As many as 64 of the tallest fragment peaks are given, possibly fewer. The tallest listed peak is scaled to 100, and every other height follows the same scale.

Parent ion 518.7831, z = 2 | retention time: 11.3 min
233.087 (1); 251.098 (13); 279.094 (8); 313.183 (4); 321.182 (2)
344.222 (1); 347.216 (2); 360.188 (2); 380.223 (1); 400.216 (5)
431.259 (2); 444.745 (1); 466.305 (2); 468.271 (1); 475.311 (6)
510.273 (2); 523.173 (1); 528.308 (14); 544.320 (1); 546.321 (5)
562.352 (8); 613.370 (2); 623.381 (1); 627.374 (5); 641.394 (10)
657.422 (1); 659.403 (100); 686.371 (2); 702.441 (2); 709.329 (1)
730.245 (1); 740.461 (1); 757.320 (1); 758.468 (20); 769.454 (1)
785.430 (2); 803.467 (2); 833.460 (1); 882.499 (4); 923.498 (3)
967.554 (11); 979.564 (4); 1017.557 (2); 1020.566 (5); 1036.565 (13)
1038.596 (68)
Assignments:
a2	251.10
b2	279.09
internal-PSK	313.18
internal-KSK	344.22
y3	347.22
internal-YVP	360.19
internal-PSKS	400.22
internal-SKSK	431.26
y4	475.31
parent-NH3++	510.27
internal-PSKSK	528.31
y5	562.35
y6-H2O	641.39
y6	659.40
y7-H2O	740.46
y7	758.47
parent	1036.57
Putative peptide: DYVPSKSKI - confident, 99%
Modified residues: none
Elemental formula: C47H77N11O15
Precursor mass error: -8.1 ppm
Matched intensity: 61%
Bonds covered: 5 of 8
Source protein: Protein strawberry notch homolog 2 (SBNO2, Q9Y2G9)
Position in protein: 204-212
Organism: Homo sapiens
Precursor neutral mass: 1035.552 Da

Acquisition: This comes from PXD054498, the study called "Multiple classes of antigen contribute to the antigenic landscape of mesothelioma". Biological source: Homo sapiens. Pleural effusion cells lysed; HLA class I complexes immunoprecipitated with W6/32 on Protein A resin, eluted with 10% acetic acid, filtered through a 5 kDa cutoff; Evosep One Whisper 20 SPD, timsTOF Pro 2 DDA with iRT peptides. Sample conditions: material: pleural effusion cells; clinical group: epithelioid malignant pleural mesothelioma; extract: HLA class I peptides (W6/32 immunoprecipitation). The peptides were measured without protease digestion. For these measurements the instrument was Bruker Daltonics timsTOF series.